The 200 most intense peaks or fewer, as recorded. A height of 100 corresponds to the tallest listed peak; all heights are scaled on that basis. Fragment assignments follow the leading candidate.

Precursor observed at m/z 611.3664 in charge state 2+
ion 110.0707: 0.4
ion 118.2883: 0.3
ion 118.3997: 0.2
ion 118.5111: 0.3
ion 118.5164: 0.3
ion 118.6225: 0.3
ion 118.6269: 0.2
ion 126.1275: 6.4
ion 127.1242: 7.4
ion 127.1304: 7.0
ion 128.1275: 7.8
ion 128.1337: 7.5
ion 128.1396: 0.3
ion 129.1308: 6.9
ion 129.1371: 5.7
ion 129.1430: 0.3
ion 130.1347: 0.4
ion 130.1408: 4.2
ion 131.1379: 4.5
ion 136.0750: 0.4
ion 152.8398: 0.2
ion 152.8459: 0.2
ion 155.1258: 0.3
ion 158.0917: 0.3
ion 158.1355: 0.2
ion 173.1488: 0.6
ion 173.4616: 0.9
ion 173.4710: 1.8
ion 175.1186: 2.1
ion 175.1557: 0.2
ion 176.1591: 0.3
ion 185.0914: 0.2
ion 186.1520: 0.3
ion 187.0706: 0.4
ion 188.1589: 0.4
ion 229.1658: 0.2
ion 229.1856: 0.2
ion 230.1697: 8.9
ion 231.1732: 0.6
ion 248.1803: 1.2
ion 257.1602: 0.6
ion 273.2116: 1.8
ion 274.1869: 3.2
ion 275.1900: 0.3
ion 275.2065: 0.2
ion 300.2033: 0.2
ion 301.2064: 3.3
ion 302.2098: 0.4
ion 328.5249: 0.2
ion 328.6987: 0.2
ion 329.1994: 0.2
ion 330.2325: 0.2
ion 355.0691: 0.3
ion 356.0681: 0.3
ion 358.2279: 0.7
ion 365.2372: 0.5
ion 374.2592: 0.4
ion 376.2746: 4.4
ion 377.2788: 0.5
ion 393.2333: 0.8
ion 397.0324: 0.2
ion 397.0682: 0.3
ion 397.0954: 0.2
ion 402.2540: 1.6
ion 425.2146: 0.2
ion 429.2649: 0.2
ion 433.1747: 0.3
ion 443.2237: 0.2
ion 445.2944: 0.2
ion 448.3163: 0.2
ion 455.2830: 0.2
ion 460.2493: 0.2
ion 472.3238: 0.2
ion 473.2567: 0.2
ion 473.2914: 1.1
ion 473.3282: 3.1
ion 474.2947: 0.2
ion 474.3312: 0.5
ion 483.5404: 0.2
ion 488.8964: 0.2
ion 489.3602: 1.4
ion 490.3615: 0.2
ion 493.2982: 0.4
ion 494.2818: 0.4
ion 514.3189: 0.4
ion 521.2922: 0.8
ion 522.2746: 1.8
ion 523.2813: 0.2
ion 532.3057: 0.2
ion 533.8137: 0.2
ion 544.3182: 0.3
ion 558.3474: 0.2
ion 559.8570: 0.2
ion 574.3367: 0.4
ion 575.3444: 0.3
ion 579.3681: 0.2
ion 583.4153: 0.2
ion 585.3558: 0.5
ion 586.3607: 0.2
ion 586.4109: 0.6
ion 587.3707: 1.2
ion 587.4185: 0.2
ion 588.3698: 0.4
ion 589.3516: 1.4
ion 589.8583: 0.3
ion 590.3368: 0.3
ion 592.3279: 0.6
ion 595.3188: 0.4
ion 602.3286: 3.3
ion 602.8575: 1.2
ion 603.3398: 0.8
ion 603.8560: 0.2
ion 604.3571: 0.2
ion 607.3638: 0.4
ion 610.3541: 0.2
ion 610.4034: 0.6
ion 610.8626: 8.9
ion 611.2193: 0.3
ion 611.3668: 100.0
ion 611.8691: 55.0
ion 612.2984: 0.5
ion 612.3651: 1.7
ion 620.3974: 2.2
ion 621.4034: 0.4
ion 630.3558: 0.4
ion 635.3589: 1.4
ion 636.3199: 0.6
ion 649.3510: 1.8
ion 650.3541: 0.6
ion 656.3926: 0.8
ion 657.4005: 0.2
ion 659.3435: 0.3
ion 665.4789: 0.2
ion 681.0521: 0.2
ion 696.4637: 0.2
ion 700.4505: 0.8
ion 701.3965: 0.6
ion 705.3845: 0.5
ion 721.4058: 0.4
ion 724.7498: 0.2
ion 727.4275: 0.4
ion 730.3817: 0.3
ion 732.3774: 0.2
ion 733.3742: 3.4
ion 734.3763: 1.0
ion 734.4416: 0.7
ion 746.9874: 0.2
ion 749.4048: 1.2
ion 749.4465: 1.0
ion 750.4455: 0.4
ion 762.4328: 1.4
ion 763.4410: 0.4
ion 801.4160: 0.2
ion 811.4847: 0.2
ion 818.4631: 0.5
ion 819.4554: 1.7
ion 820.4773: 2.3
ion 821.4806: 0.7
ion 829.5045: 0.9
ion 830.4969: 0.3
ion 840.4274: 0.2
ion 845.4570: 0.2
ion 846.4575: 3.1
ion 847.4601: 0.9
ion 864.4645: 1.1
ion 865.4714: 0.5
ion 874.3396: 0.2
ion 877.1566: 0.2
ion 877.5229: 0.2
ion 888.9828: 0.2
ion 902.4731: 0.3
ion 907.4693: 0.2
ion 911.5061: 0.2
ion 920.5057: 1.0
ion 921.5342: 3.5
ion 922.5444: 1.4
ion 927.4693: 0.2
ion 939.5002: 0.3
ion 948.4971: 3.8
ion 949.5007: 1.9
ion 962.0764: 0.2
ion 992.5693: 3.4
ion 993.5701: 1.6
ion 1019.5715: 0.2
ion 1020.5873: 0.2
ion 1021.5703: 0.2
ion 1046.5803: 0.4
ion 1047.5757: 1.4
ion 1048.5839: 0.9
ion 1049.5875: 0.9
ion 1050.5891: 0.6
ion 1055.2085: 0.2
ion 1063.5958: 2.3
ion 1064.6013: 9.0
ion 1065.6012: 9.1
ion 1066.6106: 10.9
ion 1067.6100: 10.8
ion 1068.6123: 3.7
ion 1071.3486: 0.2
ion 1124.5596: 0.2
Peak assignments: 376.2746 [y1], 489.3602 [y2], 620.3974 [y3], 749.4465 [y4], 820.4773 [y5], 921.5342 [y6], 301.2064 [b1], 402.2540 [b2], 473.2914 [b3], 602.3286 [b4], 733.3742 [b5], 846.4575 [b6], 455.2830 [b3-H2O], 273.2116 [a1], 374.2592 [a2], 445.2944 [a3], 574.3367 [a4], 818.4631 [a6], 602.8575 [prec-NH3(2+)], 611.3668 [prec(2+)], 433.1747 [int TAEM], 230.1697 [intact tag], 126.1275 [tag reporter], 127.1242 [tag reporter], 127.1304 [tag reporter], 128.1275 [tag reporter], 128.1337 [tag reporter], 128.1396 [tag reporter], 129.1308 [tag reporter], 129.1371 [tag reporter], 129.1430 [tag reporter], 130.1347 [tag reporter], 130.1408 [tag reporter], 131.1379 [tag reporter], 231.1732 [intact tag M+1], 302.2098 [b1 M+1], 377.2788 [y1 M+1], 474.2947 [b3 M+1], 490.3615 [y2 M+1], 575.3444 [a4 M+1], 611.8691 [prec(2+) M+1], 612.3651 [prec(2+) M+2], 621.4034 [y3 M+1], 734.3763 [b5 M+1], 750.4455 [y4 M+1], 821.4806 [y5 M+1], 847.4601 [b6 M+1], 922.5444 [y6 M+1]
Top candidate: (tmt)-ATAEMIK(tmt) (99%)
Molecular formula: C48[13C]8H98N10[15N]2O15S
Calculated monoisotopic mass: 1220.7204 Da
Precursor mass error: -1.8 ppm
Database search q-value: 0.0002
Source protein: 60S ribosomal protein l7-like protein (CTHT_0071220, G0SFL0)
Protein positions: 128-134
Order taken from the database: none

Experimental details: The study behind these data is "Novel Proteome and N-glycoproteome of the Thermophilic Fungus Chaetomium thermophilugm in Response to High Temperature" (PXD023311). The biological source of the sample is Thermochaetoides thermophila. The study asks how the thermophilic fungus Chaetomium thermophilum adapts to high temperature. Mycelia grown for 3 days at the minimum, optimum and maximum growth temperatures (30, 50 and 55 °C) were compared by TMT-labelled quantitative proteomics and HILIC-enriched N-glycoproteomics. The sample: strain: CGMCC 3.17990; material: mycelium; medium: CCM medium; time: 3 days growth; temperature: 30, 50 and 55 °C mixed in one TMT set; fraction: 3. Digest: trypsin. These are HCD spectra acquired on Q Exactive Plus.